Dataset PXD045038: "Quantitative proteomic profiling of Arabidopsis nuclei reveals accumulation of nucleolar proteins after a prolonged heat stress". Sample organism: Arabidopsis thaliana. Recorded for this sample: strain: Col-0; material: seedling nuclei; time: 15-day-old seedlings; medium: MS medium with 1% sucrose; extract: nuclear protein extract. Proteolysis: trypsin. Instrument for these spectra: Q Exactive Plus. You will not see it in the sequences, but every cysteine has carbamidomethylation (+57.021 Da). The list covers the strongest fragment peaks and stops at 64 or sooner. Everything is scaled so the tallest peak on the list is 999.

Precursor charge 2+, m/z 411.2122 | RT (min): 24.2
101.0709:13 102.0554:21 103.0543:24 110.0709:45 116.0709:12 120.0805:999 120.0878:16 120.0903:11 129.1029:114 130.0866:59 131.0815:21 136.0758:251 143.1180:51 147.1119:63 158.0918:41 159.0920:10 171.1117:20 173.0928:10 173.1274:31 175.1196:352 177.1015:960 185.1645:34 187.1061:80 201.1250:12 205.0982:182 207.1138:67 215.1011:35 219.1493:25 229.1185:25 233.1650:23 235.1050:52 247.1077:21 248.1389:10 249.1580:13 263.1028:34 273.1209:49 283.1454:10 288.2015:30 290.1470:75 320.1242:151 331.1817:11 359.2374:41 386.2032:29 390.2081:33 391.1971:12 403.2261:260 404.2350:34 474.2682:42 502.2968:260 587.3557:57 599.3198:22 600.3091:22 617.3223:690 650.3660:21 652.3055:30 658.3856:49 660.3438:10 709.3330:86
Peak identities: immonium F (120.0805) | y1-NH3 (158.0918) | y1 (175.1196) | a2 (177.1015) | DV-CO internal (187.1061) | ID-CO internal (201.1250) | b2 (205.0982) | DV internal (215.1011) | ID internal (229.1185) | FD internal (263.1028) | y2-NH3 (273.1209) | y2 (290.1470) | b3 (320.1242) | y3-NH3 (386.2032) | y3 (403.2261) | y4 (502.2968) | y5-H2O (599.3198) | y5-NH3 (600.3091) | y5 (617.3223)
Candidate peptides:
1) GFDVIDR, very strong, 99%
PTMs: none | Molecular formula: C36H56N10O12 | Precursor mass error: +2.3 ppm | Bond coverage: 5 of 6 | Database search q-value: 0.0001